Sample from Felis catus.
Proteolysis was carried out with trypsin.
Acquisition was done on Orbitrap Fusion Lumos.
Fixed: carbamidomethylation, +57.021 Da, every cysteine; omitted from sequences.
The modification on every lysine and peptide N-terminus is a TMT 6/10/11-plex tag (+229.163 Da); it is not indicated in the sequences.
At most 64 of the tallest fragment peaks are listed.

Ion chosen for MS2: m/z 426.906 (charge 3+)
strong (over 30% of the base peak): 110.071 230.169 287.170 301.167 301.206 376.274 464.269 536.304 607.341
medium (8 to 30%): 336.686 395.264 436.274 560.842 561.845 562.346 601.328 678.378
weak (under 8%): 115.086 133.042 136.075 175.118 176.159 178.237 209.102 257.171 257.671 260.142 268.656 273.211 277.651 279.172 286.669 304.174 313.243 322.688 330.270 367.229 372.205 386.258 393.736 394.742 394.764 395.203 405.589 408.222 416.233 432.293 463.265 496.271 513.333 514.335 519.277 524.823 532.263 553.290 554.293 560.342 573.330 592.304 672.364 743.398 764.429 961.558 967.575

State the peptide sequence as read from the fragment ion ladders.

The neutral mass is 1277.696 Da for the 3+ precursor at m/z 426.906.

Series: y; read from: C-terminus; start: water plus a proton (19.018):
y1 376.274: +357.256 = K(+229.16)
y2 536.304: +160.030 = C(+57.02)
y3 607.341: +71.037 = A
y4 678.378: +71.037 = A
Step from the last y ion to MH+: 600.33 = a gap of unknown composition

The b ions, taken from the N-terminus, build up from a proton (1.007):
b1 301.206: +300.199 = A with the terminal +229.16
b2 464.269: +163.063 = Y
b3 601.328: +137.059 = H
b4 672.364: +71.036 = A
b5 743.398: +71.034 = A
Interval from the last b ion to the full peptide (MH+ less H2O): 517.29 = maybe C(+57.02) + K(+229.16); order not shown

Calculated mass 1277.696 Da; matched peptide AYHAACK.

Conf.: almost certain
Assignments: y1 376.274, y2 536.304, y2 2+ 268.656, y3 607.341, y3 2+ 304.174, y4 678.378, y5 2+ 408.222, b1 301.206, b2 464.269, b3 601.328, b3 2+ 301.167, b4 672.364, b4 2+ 336.686, b5 743.398, b5 2+ 372.205, y2-NH3 519.277, y2-NH3 2+ 260.142, a1 273.211, a2 436.274, a3 573.330, int. HA 209.102, H immonium 110.071, C(cam) immonium 133.042, Y immonium 136.075, intact tag 230.169